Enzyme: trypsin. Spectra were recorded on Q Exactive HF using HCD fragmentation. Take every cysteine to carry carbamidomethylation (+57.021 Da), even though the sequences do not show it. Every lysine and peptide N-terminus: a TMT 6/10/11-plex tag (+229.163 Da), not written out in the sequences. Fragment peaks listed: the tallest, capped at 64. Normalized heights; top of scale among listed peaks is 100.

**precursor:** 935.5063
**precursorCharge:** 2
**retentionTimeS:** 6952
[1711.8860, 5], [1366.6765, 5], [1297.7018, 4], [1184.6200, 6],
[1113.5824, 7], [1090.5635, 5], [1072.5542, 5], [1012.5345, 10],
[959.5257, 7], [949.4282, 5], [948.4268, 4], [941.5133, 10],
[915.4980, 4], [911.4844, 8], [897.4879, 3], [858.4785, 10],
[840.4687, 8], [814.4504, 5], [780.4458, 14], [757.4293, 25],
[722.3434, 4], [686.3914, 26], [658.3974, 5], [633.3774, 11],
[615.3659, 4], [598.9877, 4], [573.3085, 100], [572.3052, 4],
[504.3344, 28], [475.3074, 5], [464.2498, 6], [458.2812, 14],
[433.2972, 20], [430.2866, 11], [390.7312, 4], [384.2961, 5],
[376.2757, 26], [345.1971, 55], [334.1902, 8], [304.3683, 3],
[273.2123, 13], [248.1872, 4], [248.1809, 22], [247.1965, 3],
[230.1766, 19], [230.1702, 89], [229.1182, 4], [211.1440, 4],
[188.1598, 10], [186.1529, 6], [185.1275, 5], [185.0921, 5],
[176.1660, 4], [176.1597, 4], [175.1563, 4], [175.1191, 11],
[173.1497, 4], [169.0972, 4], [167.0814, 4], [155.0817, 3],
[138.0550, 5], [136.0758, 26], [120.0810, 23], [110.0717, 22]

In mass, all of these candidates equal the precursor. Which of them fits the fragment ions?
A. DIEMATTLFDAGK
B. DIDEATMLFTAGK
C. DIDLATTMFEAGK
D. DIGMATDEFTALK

C, that is, DIDLATTMFEAGK. Per candidate, the matched b and y ions number 6 for A, 8 for B, 19 for C and 3 for D.

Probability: 0.99
Fragment ions:
m/z 120.0810: immonium F
m/z 185.1275: LA internal
m/z 229.1182: ID internal
m/z 230.1702: tag ion
m/z 345.1971: b1
m/z 376.2757: y1
m/z 430.2866: a2
m/z 433.2972: y2
m/z 458.2812: b2
m/z 504.3344: y3
m/z 573.3085: b3
m/z 615.3659: y4-H2O
m/z 633.3774: y4
m/z 658.3974: a4
m/z 686.3914: b4
m/z 757.4293: b5
m/z 780.4458: y5
m/z 840.4687: b6-H2O
m/z 858.4785: b6
m/z 911.4844: y6
m/z 941.5133: b7-H2O
m/z 959.5257: b7
m/z 1012.5345: y7
m/z 1072.5542: b8-H2O
m/z 1090.5635: b8
m/z 1113.5824: y8
m/z 1184.6200: y9
m/z 1297.7018: y10
m/z 1366.6765: b10